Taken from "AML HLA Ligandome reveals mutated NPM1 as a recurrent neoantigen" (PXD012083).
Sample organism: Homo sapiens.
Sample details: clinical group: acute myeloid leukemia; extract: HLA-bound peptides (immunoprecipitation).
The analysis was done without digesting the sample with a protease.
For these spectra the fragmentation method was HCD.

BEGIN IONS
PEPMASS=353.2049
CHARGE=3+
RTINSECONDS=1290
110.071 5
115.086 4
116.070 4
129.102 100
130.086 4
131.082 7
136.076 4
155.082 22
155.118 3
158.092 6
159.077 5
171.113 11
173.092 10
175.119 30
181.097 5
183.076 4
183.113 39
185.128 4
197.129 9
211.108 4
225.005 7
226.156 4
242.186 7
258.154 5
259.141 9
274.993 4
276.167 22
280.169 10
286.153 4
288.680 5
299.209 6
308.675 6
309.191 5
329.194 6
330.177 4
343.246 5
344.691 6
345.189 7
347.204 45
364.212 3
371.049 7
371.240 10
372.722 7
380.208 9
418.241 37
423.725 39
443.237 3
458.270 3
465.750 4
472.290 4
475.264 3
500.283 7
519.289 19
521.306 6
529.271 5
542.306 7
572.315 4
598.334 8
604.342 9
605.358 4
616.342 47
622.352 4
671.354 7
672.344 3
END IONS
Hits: {"EALKPTAATR": "99%"}
PTMs: none; Chemical formula: C45H80N14O15; Monoisotopic mass: 1056.5928 Da; Mass error: +0.1 ppm; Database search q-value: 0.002; Protein: Leukocyte receptor cluster member 9 (LENG9, Q96B70); Protein positions: 262-271; Order taken from the database: E1-L3
Explained peaks:
  158.09 y1-NH3
  173.09 a2
  175.12 y1
  183.08 b2-H2O
  258.15 y2-H2O
  259.14 y2-NH3
  276.17 y2
  308.68 y6^2+
  329.19 y3-H2O
  330.18 y3-NH3
  347.20 y3
  364.21 y7-NH3^2+
  372.72 y7^2+
  418.24 y4
  519.29 y5
  521.31 b5-H2O
  598.33 y6-H2O
  616.34 y6
  622.35 b6-H2O